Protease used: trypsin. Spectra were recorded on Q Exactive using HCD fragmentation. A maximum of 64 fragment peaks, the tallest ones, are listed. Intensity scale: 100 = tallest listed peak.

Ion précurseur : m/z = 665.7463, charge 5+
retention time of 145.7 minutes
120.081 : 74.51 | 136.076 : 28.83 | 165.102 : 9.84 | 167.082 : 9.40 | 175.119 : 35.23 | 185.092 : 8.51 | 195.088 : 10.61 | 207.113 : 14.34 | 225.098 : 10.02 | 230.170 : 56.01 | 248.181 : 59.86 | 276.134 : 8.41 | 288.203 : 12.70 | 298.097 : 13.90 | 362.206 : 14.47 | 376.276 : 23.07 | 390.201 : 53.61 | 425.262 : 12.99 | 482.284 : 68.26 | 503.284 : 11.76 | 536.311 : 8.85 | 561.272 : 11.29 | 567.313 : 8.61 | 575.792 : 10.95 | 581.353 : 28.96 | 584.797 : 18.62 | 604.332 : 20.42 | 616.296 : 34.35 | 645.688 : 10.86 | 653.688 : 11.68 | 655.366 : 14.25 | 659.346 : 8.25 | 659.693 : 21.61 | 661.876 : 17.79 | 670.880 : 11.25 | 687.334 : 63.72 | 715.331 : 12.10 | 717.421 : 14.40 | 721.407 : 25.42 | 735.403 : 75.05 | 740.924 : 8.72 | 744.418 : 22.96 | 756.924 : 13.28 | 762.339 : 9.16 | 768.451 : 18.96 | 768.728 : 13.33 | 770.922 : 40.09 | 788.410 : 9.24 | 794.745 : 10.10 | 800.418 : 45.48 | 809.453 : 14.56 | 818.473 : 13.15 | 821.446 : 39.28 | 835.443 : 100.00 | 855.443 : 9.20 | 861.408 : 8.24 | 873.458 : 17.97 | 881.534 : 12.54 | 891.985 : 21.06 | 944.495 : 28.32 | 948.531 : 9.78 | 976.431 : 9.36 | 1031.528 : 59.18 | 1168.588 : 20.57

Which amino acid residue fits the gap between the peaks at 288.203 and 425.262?
Gap: 137.059 | Match: histidine (H) | Residue mass: 137.059

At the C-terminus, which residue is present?
R (arginine).

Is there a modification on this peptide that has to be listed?
Yes, it has a TMT 6/10/11-plex tag on the N-terminus, carbamidomethylation on C1 and carbamidomethylation on C17.

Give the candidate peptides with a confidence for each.
#1 (tmt)-C(cam)LTLTPRPATEAELLTC(cam)HSAEYVGHLR	firm

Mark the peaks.
835.44	b13++
735.40	b11++
482.28	y4
1031.53	y9
230.17	tag ion
390.20	b1
770.92	b12++
175.12	y1
581.35	y5
136.08	Y immonium
944.50	y8
744.42	y6
891.99	b14++
1168.59	y10
604.33	b3
584.80	y10++
873.46	y7
661.88	b10-H2O++
362.21	a1
717.42	b4
298.10	C(cam)H internal
425.26	y3
288.20	y2
715.33	y12++
503.28	b2
670.88	b10++
575.79	y10-H2O++
195.09	GH internal
225.10	HS internal
948.53	b15++
855.44	y7-H2O
536.31	b7++

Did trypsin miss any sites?
No site was missed.

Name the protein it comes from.
Protein deacetylase HDAC6 (HDAC6, Q9UBN7), residues 523 to 549.

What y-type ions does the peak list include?
y1, y2, y3, y4, y5, y6, y7, y8, y9, y10 and y12.

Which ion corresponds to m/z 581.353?
The peak at m/z 581.353 is the ion y5, which here means the last 5 residues (VGHLR), charge 1+.